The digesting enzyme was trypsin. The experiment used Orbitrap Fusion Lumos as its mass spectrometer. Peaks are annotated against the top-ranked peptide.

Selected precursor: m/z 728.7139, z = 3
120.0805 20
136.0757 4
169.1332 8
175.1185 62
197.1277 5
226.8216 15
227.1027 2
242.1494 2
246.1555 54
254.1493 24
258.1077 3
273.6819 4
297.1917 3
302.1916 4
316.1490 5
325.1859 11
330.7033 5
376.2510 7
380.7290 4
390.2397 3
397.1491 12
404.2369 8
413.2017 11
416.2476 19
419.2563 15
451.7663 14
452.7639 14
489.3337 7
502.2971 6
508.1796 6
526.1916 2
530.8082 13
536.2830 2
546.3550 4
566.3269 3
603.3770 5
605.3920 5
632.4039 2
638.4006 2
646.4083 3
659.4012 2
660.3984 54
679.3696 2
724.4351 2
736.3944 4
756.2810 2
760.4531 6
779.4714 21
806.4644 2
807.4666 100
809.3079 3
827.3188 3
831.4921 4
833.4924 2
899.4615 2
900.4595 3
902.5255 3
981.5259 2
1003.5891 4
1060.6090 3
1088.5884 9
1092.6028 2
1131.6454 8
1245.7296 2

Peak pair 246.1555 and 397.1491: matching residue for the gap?
Delta = 150.9936; match: cysteine (C) with trioxidation (residue mass 150.9939).

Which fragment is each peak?
807.4666 is b6, 175.1185 is y1, 660.3984 is b5, 246.1555 is y2, 254.1493 is internal PVG, 779.4714 is a6, 120.0805 is imm F, 397.1491 is y3, 325.1859 is internal PVGA, 169.1332 is internal PV-CO, 1131.6454 is b10, 489.3337 is b2, 376.2510 is b1, 508.1796 is y4-H2O, 197.1277 is internal PV, 603.3770 is b4, 546.3550 is b3, 1003.5891 is b8, 809.3079 is y7-H2O, 1060.6090 is b9, 827.3188 is y7, 756.2810 is y6, 632.4039 is a5, 526.1916 is y4, 242.1494 is internal GAL

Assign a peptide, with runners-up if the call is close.
* [TMTpro]-ALGGGFPVGALLATEEC[Trioxidation]AR (0.90)

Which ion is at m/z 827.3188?
m/z 827.3188 is assigned as y7, that is, the last 7 residues (ATEECAR), charge 1+.

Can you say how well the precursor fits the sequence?
Error in ppm: -0.8 (calculated m/z 728.7145).